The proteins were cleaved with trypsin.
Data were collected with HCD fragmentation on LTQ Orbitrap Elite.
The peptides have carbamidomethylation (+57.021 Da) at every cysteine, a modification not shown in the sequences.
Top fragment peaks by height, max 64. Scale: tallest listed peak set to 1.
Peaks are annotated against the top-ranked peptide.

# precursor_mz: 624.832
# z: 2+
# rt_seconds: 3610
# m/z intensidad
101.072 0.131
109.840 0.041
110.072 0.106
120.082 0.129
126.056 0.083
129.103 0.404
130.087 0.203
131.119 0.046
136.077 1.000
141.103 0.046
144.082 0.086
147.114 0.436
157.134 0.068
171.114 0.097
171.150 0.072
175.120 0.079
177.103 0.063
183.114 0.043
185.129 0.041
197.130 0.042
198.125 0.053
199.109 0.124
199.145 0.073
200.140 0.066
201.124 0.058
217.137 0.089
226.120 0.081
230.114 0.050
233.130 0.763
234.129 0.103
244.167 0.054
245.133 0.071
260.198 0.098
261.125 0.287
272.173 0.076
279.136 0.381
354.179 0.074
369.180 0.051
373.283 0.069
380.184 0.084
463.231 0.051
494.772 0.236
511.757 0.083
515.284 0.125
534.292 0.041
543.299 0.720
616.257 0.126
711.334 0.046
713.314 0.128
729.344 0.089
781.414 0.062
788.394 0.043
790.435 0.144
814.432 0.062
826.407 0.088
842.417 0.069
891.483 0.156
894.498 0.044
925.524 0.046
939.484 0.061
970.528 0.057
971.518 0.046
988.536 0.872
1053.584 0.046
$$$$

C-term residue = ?
Residue: lysine (K).

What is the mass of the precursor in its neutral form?
The neutral mass is 1247.649 Da, from (m/z − 1.00728) × 2.

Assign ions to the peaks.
{"y1-H2O": 129.103, "y1-NH3": 130.087, "Imm-Y": 136.077, "y1": 147.114, "internal PT-CO": 171.114, "internal PT": 199.109, "a2": 233.130, "y2": 260.198, "b2": 261.125, "y3": 373.283, "y9++": 494.772, "y10-H2O++": 534.292, "y10++": 543.299, "internal PTSTND": 616.257, "y7": 790.435, "y8": 891.483, "y9-H2O": 970.528, "y9-NH3": 971.518, "y9": 988.536}

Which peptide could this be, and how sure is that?
- YPPTSTNDLIK | 0.99

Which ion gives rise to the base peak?
The annotation at m/z 136.077 is Imm-Y, which stands for the immonium ion of tyrosine.

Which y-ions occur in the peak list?
y1, y2, y3, y7, y8, y9 and y10.

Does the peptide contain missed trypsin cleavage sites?
No site was missed.